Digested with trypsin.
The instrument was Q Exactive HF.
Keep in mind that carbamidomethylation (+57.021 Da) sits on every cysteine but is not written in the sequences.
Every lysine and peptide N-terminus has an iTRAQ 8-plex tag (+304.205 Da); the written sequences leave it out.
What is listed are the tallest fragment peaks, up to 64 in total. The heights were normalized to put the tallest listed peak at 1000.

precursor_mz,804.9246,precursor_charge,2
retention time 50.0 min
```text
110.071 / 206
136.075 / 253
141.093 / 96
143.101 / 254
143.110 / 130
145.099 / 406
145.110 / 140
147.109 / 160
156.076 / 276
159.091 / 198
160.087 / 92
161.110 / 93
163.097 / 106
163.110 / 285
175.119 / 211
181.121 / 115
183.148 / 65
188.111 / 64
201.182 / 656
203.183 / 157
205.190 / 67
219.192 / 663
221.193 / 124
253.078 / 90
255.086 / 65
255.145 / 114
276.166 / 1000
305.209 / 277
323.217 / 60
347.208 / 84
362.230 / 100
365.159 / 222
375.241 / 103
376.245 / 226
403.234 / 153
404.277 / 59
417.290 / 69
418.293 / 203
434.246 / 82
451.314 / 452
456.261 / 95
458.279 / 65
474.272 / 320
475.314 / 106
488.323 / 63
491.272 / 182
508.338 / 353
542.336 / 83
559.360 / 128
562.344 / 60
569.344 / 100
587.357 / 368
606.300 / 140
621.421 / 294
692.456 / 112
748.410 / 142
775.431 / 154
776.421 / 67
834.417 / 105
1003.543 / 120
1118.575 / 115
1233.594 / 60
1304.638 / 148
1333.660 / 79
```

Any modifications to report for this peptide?
No, none.

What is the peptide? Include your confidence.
{"ADDLDSLLADTR": "99%"}

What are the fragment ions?
276.166 [y2] | 376.245 [b1] | 175.119 [y1] | 491.272 [b2] | 775.431 [y7] | 606.300 [b3] | 1003.543 [y9] | 1118.575 [y10] | 834.417 [b5] | 1333.660 [b10] | 1233.594 [y11]

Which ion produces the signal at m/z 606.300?
That's b3 at m/z 606.300, in other words the first 3 residues (ADD), charge 1+.

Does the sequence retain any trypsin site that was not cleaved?
Missed sites: 0.